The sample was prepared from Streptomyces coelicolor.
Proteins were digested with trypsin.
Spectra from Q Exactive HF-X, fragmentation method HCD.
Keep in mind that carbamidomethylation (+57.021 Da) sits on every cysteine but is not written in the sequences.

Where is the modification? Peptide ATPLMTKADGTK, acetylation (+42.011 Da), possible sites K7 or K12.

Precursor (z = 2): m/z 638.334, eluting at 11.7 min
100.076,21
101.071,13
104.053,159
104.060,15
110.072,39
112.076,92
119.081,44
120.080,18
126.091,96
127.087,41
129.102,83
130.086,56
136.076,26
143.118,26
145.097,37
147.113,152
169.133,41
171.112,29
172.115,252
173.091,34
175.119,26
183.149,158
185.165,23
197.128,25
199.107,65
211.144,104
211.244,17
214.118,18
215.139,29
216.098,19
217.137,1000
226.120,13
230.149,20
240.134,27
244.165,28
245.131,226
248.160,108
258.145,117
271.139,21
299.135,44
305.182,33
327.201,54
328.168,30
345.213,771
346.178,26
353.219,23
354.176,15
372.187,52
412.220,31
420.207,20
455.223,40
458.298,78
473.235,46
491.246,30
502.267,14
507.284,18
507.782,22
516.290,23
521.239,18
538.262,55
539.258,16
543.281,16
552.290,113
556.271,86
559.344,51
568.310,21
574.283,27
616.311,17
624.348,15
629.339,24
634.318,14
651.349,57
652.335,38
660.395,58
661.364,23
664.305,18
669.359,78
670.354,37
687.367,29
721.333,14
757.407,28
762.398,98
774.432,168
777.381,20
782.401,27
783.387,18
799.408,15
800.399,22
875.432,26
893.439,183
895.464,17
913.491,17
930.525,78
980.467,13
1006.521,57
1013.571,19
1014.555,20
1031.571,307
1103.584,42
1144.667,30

It is on K7, making the peptide ATPLMTK[Acetyl]ADGTK. The ion evidence from y(1) at 147.113, y(2) at 248.160 and y(3) at 305.182 matches a modified K7 and not a modification on K12.

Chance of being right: 99%
Explained peaks: 104.053 imm M | 126.091 imm K(ac)-NH3 | 129.102 y(1)-H2O | 130.086 y(1)-NH3 | 143.118 imm K(ac) | 145.097 a(2) | 147.113 y(1) | 173.091 b(2) | 230.149 y(2)-H2O | 248.160 y(2) | 305.182 y(3) | 328.168 internal LMT-H2O | 346.178 internal LMT | 420.207 y(4) | 473.235 y(5)-H2O | 491.246 y(5) | 543.281 y(10)-H2O++ | 552.290 y(10)++ | 556.271 b(11)-H2O++ | 762.398 y(7) | 875.432 y(8)-H2O | 893.439 y(8) | 1006.521 y(9) | 1103.584 y(10)